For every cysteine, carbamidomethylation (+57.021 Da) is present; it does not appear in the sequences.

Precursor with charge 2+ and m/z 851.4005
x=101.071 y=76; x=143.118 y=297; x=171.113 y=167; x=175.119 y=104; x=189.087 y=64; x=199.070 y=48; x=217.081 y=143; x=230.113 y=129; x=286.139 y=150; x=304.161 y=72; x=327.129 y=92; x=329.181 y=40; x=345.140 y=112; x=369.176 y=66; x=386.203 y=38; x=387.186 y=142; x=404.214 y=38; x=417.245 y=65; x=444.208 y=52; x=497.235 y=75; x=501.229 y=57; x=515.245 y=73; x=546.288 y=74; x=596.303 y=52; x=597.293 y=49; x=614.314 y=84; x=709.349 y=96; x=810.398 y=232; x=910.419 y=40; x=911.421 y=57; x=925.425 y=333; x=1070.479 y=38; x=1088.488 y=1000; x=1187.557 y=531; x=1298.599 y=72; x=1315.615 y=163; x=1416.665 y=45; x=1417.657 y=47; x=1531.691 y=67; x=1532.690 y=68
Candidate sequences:
1. GIDTQVYDTYEIER 0.99
Elemental formula: C74H112N18O28
Calculated mass: 1700.7893 Da
Error: -1.7 ppm
Matched intensity: 96%
Bond coverage: 12 of 13
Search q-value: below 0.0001
Observed mass: 1700.786 Da
Peak labels: imm. Q = 101.071; a2 = 143.118; b2 = 171.113; y1 = 175.119; DT-CO internal = 189.087; DT-H2O internal = 199.070; DT internal = 217.081; TQ internal = 230.113; b3 = 286.139; y2 = 304.161; DTQ-H2O internal = 327.129; TQV internal = 329.181; DTQ internal = 345.140; b4-H2O = 369.176; b4 = 387.186; y3 = 417.245; DTQV internal = 444.208; b5-H2O = 497.235; b5 = 515.245; y4 = 546.288; b6-H2O = 596.303; b6-NH3 = 597.293; b6 = 614.314; y5 = 709.349; y6 = 810.398; y7 = 925.425; y8-H2O = 1070.479; y8 = 1088.488; y9 = 1187.557; y10-NH3 = 1298.599; y10 = 1315.615; y11 = 1416.665; y11 iso1 = 1417.657; y12 = 1531.691; y12 iso1 = 1532.690

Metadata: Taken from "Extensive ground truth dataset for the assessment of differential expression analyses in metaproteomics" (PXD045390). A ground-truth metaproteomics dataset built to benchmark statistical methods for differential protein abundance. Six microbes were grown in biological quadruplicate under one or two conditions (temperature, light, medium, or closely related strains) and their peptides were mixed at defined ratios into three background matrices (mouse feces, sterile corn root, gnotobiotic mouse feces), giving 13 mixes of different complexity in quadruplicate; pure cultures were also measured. enzyme=trypsin. The fragmentation method was HCD, and the measurements were made on Orbitrap Exploris 480.